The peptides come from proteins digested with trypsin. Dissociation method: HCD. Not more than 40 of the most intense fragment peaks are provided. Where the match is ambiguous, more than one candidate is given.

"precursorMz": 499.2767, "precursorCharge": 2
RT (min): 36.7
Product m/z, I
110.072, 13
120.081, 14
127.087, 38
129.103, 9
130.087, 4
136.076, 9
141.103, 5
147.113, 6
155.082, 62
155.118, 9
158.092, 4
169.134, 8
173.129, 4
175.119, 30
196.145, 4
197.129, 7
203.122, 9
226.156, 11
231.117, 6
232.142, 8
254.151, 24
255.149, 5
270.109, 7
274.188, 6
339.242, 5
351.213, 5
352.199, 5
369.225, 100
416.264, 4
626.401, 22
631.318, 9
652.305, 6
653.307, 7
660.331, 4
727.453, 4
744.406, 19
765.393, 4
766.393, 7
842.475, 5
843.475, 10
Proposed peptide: GPVIFDPPR (almost certain)
Elemental formula: C47H72N12O12 | Theoretical neutral mass: 996.5393 Da | Precursor error: -0.4 ppm | Matched intensity: 67% | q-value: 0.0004 | Precursor neutral mass: 996.539 Da | Order not fixed by the main ion series: G1-P2, F5-D6
Peak identities:
120.081	immonium F
127.087	a2
155.082	b2
158.092	y1-17
169.134	internal PV-28
175.119	y1
197.129	internal PV
226.156	a3
254.151	b3
255.149	y2-17
351.213	y3-18
352.199	y3-17
369.225	y3
631.318	y5
744.406	y6
843.475	y7